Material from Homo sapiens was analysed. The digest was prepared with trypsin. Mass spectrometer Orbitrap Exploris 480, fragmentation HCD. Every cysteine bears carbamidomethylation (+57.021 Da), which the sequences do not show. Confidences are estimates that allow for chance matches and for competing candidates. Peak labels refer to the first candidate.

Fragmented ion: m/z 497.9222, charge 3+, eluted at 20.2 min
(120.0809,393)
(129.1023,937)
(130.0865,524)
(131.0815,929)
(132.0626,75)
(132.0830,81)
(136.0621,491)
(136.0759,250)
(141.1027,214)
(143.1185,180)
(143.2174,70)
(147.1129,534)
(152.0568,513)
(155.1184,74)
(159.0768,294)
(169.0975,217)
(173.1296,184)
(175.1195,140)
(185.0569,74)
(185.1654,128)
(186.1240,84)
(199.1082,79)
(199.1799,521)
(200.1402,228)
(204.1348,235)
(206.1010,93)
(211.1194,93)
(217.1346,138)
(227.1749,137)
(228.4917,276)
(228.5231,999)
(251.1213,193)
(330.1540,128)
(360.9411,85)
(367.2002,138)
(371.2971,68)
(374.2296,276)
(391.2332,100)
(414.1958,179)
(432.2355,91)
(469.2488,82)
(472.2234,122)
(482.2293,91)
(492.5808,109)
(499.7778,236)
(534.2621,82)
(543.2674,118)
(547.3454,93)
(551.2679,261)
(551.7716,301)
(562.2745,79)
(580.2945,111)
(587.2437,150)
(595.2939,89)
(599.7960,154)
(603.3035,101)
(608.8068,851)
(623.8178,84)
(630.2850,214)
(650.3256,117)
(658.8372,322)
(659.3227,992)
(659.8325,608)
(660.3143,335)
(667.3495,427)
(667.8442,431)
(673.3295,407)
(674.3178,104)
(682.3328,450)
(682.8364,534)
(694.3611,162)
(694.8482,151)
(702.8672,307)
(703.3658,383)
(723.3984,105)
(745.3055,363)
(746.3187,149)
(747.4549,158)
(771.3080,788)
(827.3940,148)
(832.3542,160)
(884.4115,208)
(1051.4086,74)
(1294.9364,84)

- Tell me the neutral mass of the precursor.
  Neutral mass: 1490.745 Da; formula: (m/z − 1.00728) × 3.

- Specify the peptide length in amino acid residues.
  Residues: 13.

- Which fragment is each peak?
  y(1)-18 = 129.1023 | a(2) = 131.0815 | y(1) = 147.1129 | y(1)-17 = 130.0865 | y(11)^2+ = 667.3495 | b(12)^2+ = 673.3295 | immonium F = 120.0809 | y(12)^2+ M+1 = 703.3658 | b(7) = 745.3055 | y(11)-17^2+ = 658.8372 | y(12)^2+ = 702.8672 | b(10)^2+ M+1 = 551.7716 | b(2) = 159.0768 | y(6)^2+ = 374.2296 | b(10)^2+ = 551.2679 | b(6) = 630.2850 | y(12)-17^2+ = 694.3611 | b(8) = 832.3542 | y(6) = 747.4549 | b(11)^2+ = 599.7960 | y(3) = 391.2332 | a(2) M+1 = 132.0830

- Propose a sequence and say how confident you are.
  SAAREDDSIRPFK
Confidence: secure, 99%
Lower-ranked matches: none

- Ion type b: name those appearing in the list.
  b2, b6, b7, b8, b10, b11 and b12.

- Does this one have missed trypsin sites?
  missed=1; after R4.

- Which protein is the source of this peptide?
  Epoxide hydrolase 1 (EPHX1, P07099), residues 40 to 52.